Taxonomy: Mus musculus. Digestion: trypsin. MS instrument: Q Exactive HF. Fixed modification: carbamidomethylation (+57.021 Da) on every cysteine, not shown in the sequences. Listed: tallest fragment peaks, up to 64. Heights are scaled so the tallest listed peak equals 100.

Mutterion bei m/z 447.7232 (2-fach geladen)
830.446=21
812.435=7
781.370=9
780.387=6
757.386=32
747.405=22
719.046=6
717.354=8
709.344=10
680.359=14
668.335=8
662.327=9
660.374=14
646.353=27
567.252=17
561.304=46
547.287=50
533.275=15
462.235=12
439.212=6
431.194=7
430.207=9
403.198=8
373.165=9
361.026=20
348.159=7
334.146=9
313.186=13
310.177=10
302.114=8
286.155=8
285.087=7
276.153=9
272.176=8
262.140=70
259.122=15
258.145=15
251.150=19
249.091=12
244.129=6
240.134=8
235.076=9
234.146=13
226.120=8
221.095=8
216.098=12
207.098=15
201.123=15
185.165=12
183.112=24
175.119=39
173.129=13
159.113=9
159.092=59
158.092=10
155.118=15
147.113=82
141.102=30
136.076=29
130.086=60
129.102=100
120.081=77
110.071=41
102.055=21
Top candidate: M[Oxidation]SVIWDK [likely] or M[Oxidation]SVVWEK [long shot]
Another sequence also explains some of the peaks.
Measured neutral mass: 893.432 Da
Fragment assignments, assuming the first:
129.102 y1-H2O
130.086 y1-NH3
147.113 y1
159.092 imm W
235.076 b2
244.129 y2-H2O
262.140 y2
334.146 b3
430.207 y3-H2O
431.194 y3-NH3
439.212 precursor-NH3++
561.304 y4
660.374 y5
747.405 y6